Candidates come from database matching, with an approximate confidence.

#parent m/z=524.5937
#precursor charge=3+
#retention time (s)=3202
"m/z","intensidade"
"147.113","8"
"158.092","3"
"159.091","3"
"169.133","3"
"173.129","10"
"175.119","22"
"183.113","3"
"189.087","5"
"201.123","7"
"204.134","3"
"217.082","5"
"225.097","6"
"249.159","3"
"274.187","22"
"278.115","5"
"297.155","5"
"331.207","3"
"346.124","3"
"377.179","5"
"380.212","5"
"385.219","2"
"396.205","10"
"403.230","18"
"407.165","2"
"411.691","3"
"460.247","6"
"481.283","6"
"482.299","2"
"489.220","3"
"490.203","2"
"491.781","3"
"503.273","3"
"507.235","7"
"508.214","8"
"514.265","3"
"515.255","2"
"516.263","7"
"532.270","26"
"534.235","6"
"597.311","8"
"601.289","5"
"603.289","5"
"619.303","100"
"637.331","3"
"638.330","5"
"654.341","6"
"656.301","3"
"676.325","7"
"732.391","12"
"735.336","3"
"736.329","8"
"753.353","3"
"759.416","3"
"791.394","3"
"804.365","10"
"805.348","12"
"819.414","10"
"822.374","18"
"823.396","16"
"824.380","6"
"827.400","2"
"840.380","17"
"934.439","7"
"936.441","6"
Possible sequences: {"QTHGTIDSLSEEVR": 0.99}
Modified residues: none | Chemical formula: C64H106N20O26 | Monoisotopic mass: 1570.7587 Da | Error: +0.4 ppm | Measured neutral mass: 1570.759 Da
Fragment assignments: 158.092 is y1-NH3, 173.129 is internal-SL-CO, 175.119 is y1, 183.113 is internal-SL-H2O, 189.087 is internal-SE-CO, 201.123 is internal-SL, 217.082 is internal-SE, 274.187 is y2, 346.124 is internal-SEE, 377.179 is b7(2+), 385.219 is y3-H2O, 403.230 is y3, 407.165 is b4-NH3, 411.691 is b8-H2O(2+), 507.235 is b5-H2O, 508.214 is b5-NH3, 514.265 is y4-H2O, 532.270 is y4, 601.289 is y5-H2O, 619.303 is y5, 638.330 is b6, 732.391 is y6, 735.336 is b7-H2O, 736.329 is b7-NH3, 753.353 is b7, 819.414 is y7, 822.374 is b8-H2O, 840.380 is b8, 934.439 is y8, 936.441 is b9-NH3

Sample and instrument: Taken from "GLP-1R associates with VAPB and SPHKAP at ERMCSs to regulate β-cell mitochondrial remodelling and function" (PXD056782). Origin (species): Rattus norvegicus. Experimental condition: material: beta cell line (insulinoma cells); extract: anti-FLAG co-immunoprecipitate, on-bead tryptic digest. Digestion of the proteins employed trypsin. Peptides were fragmented with HCD and the spectra were recorded on Q Exactive.